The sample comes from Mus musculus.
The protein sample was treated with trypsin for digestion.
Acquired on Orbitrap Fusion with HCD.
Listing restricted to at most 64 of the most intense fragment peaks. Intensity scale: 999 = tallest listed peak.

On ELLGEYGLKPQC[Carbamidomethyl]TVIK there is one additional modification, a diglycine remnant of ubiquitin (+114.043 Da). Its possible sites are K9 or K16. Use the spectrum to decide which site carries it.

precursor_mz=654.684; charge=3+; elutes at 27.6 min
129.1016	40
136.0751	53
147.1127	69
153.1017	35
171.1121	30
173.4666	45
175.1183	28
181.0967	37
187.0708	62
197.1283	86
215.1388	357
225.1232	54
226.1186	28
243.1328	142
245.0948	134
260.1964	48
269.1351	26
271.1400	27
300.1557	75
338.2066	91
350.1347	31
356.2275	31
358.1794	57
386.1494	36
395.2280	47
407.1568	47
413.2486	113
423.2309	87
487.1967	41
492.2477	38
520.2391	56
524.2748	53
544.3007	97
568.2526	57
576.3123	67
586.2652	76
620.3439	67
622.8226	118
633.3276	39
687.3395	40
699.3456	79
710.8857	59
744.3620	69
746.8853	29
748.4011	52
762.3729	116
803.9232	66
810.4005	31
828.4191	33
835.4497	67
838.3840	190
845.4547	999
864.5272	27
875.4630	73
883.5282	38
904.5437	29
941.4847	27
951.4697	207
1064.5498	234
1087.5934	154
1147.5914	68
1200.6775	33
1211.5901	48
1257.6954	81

There is a fit between y1+ at 147.1127, y7++ at 423.2309 and y7+ at 845.4547 and K9, and none between y1+ at 147.1127, y7++ at 423.2309 and y7+ at 845.4547 and K16. site: K9 | peptide: ELLGEYGLK[GG]PQC[Carbamidomethyl]TVIK.

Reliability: 99%
Marked peaks:
129.10,y1-H2O+
136.08,imm(Y)
147.11,y1+
171.11,LG internal
187.07,GE internal
215.14,a2+
225.12,b2-H2O+
226.12,PQ internal
243.13,b2+
260.20,y2+
300.16,LGE internal
338.21,b3-H2O+
350.13,GEY internal
356.23,LK[GG] internal
386.15,PQC[Carbamidomethyl] internal
395.23,b4-H2O+
407.16,GEYG internal
413.25,GLK[GG] internal
423.23,y7++
487.20,PQC[Carbamidomethyl]T internal
524.27,b5-H2O+
544.30,y8++
576.31,YGLK[GG] internal
586.27,PQC[Carbamidomethyl]TV internal
620.34,y5+
687.34,b6-H2O+
699.35,PQC[Carbamidomethyl]TVI internal
710.89,y11++
744.36,b7-H2O+
748.40,y6+
762.37,b7+
803.92,y13++
845.45,y7+
1087.59,y8+
1200.68,y9+
1257.70,y10+